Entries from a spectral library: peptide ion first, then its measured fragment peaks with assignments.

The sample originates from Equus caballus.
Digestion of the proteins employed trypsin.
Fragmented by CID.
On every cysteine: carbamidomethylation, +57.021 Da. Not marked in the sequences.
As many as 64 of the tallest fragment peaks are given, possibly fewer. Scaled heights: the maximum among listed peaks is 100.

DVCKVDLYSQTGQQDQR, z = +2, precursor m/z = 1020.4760
84.080  12.1 imm(K-17)
133.041  13.4
175.120  39.7 y1
262.154  29.0
268.176  18.1
272.108  63.7
272.171  29.5
289.133  27.5
303.180  39.7 y2
303.254  25.9
304.175  26.1
414.246  17.3
501.280  16.1
539.154  13.3
569.311  14.3
585.294  16.4
602.295  74.7 b5
674.314  42.7 y5
679.314  27.7
686.338  20.9
706.371  25.7
717.328  48.7 b6
731.149  15.1
731.343  29.5 y6
732.071  21.0
772.281  19.1
830.404  18.3 b7
833.375  24.4
837.191  14.8
859.478  27.5
902.376  35.0
910.544  24.9
916.749  24.7
931.839  23.8
942.430  11.7 y8-18
960.447  15.2 y8
961.432  21.0
961.752  34.8
962.961  17.5 y16^2+
994.026  11.7
1002.393  40.5
1003.869  14.7
1011.387  64.7
1011.747  22.9
1011.977  15.8 p-17^2+
1012.469  100.0
1014.893  13.2
1016.845  16.4
1022.283  20.0
1022.383  15.7
1024.326  25.8
1047.492  40.6 y9
1048.474  14.7
1078.511  12.2
1191.948  19.3
1210.539  15.7 y10
1210.575  19.0
1274.076  17.8
1293.569  12.8
1421.217  14.2
1438.874  15.4
1494.707  25.7 b13
1495.682  12.8
1538.708  16.9
Chance of being right: 0.99